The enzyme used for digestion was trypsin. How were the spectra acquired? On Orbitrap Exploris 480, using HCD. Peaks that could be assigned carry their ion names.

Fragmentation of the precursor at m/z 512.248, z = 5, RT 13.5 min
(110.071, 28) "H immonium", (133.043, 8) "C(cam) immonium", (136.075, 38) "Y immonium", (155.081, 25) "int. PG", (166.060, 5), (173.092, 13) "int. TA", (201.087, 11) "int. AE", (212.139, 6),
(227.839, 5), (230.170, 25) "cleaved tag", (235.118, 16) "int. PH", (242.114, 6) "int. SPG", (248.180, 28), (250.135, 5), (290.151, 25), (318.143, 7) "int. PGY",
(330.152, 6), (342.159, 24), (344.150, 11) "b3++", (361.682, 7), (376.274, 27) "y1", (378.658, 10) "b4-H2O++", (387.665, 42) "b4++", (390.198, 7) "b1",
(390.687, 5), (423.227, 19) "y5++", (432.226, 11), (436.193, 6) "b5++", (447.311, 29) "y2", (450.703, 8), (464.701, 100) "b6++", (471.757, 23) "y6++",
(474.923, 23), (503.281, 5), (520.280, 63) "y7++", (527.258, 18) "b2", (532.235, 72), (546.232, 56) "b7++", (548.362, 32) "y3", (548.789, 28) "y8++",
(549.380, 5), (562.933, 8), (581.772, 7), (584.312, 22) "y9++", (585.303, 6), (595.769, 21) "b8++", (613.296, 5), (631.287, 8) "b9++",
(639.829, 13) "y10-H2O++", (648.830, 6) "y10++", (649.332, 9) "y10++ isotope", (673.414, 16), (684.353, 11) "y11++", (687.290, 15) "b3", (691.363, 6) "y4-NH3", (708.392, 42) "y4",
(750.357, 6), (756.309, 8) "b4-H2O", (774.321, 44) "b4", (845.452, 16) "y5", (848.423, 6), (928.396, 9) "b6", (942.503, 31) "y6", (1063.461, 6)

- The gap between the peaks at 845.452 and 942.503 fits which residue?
  The spacing of 97.051 matches proline (P), whose residue mass is 97.053.

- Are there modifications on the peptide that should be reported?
  Yes. Modification(s): a TMT 6/10/11-plex tag on the N-terminus, carbamidomethylation on C1, carbamidomethylation on C3, carbamidomethylation on C16 and a TMT 6/10/11-plex tag on K19.

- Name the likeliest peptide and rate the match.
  {"[TMT6plex]-C[Carbamidomethyl]HC[Carbamidomethyl]SPGYVAEAGPPHC[Carbamidomethyl]TAK[TMT6plex]": "very strong, 99%"}

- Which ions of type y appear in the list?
  y1, y2, y3, y4, y5, y6, y7, y8, y9, y10 and y11.

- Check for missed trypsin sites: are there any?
  No missed cleavages.

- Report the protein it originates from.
  Latent-transforming growth factor beta-binding protein 2 (LTBP2, Q14767), residues 1802 to 1820.